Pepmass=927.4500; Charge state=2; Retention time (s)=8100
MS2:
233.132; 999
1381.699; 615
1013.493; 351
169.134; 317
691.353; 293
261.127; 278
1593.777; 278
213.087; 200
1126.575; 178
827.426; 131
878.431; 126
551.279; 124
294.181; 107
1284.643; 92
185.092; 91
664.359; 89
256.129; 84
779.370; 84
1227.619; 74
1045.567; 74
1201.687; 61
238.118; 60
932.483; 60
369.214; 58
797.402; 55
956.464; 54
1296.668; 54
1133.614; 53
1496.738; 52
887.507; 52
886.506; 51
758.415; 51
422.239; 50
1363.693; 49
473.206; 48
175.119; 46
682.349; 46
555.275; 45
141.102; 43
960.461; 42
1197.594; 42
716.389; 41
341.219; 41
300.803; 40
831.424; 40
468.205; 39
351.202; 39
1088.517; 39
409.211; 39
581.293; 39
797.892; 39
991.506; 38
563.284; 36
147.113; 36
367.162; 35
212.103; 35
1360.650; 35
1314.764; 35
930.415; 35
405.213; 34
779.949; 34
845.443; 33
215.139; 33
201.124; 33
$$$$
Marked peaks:
y1	147.11
PD-CO internal	185.09
PD internal	213.09
TL internal	215.14
a2	233.13
PGT-H2O internal	238.12
PGT internal	256.13
b2	261.13
y2	294.18
PDPG internal	367.16
PGTL internal	369.21
y3-NH3	405.21
y3	422.24
PDPGT internal	468.21
b4	473.21
y4	551.28
y9-NH3²⁺	555.28
b6-CH4SO	563.28
PDPGTL internal	581.29
y5	664.36
y12-H2O²⁺	682.35
y12²⁺	691.35
y14²⁺	797.40
y6	827.43
y7	956.46
y8	1013.49
y9	1126.58
y10	1227.62
y11	1284.64
y12-H2O	1363.69
y12	1381.70
y13	1496.74
y14	1593.78
Candidate peptides: {"M[Oxidation]LPDPGTLGEYIEQFK": "confident"}
Calculated monoisotopic mass: 1852.8917 Da; Precursor mass error: -3.4 ppm; Bond coverage: 14 of 15; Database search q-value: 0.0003; Observed mass: 1852.885 Da

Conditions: Species of origin: Rattus norvegicus. Cleavage enzyme: trypsin. MS/MS on Q Exactive, fragmentation by HCD.